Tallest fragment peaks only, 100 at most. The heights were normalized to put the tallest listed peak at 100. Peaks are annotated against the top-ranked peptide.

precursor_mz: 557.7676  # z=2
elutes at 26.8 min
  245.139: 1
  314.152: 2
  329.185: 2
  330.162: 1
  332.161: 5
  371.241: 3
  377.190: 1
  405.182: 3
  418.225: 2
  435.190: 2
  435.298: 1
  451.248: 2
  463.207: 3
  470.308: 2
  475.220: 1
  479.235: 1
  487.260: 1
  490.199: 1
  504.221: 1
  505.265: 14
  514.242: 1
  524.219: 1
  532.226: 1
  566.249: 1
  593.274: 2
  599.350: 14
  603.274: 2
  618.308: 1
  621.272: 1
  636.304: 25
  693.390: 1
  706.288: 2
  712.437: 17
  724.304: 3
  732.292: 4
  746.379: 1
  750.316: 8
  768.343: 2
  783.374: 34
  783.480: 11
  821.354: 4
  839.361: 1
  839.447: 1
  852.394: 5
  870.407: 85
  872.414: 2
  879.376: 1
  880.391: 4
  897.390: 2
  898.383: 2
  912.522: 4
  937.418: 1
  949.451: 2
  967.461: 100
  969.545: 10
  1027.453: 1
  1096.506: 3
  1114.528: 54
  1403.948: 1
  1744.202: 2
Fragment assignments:
314.152  b3-H2O
329.185  y3-H2O
332.161  b3
463.207  int. PSFM
479.235  b4
487.260  y5-H2O
505.265  y5
621.272  int. PSFMSA
636.304  y6
768.343  b7
783.374  y7
852.394  y8-H2O
870.407  y8
879.376  b8-H2O
897.390  b8
949.451  y9-H2O
967.461  y9
1114.528  precursor
Rank 1: FPSFMSAEAK
Confidence in the match: 0.99
Modified residues: none
Monoisotopic mass: 1113.5165 Da
Precursor mass error: +3.7 ppm
Share of listed intensity explained: 72%
Cleavages seen: 7 of 9
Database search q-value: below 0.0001
Residues whose order the peaks leave open: S6-A7, A9-K10

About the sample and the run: Derived from Phytophthora nicotianae. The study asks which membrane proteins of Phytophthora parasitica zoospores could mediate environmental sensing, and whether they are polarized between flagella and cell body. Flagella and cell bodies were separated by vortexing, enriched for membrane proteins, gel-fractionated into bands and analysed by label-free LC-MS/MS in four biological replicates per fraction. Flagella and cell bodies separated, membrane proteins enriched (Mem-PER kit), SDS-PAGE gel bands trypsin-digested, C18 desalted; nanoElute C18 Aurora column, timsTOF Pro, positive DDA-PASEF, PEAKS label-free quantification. Enzyme: trypsin. Instrument of acquisition: timsTOF Pro.